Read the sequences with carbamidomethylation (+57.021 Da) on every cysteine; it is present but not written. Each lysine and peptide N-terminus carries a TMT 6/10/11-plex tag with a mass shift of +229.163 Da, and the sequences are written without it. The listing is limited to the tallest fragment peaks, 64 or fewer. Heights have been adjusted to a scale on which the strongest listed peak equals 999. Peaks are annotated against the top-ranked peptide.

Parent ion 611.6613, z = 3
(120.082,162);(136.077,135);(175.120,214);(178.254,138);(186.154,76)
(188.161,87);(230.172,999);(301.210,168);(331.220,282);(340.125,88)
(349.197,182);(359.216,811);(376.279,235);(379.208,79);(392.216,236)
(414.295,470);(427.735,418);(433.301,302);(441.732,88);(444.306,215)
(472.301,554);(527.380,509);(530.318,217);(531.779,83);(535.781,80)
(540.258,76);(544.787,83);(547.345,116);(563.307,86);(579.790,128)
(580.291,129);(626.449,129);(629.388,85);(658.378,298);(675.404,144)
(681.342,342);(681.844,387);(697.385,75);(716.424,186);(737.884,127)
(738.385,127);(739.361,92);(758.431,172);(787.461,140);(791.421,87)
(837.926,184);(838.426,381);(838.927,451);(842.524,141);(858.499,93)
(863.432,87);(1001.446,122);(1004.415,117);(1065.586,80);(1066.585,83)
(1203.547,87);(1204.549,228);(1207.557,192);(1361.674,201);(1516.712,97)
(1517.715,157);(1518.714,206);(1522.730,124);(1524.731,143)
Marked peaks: y1 = 376.279, y2 = 433.301, y3 = 547.345, y4 = 675.404, y10 = 1361.674, y10++ = 681.342, y11++ = 737.884, b1 = 359.216, b2 = 472.301, b4 = 716.424, b5 = 787.461, b6 = 858.499, y3-NH3 = 530.318, y4-NH3 = 658.378, a1 = 331.220, a2 = 444.306, F immonium = 120.082, Y immonium = 136.077, tag ion = 230.172, y10++ iso1 = 681.844, y11++ iso1 = 738.385
Peptide candidates:
1. EIPFAAYDQNGK + a sodium ion in place of a proton (+21.982 Da) (site open): 90%
From protein: Putative cell wall binding repeat 2-containing protein (Dhaf_4483, B8FWI6); Measured neutral mass: 1831.962 Da

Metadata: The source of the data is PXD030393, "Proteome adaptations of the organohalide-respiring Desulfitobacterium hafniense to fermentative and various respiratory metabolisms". The sample analysed here came from Desulfitobacterium hafniense DCB-2. Recorded for this sample: strain: DCB-2; material: cells; extract: OFF-Gel peptide fraction; fraction: 01. The peptides come from proteins digested with trypsin. Fragmentation by HCD; spectra measured on Orbitrap Fusion Lumos.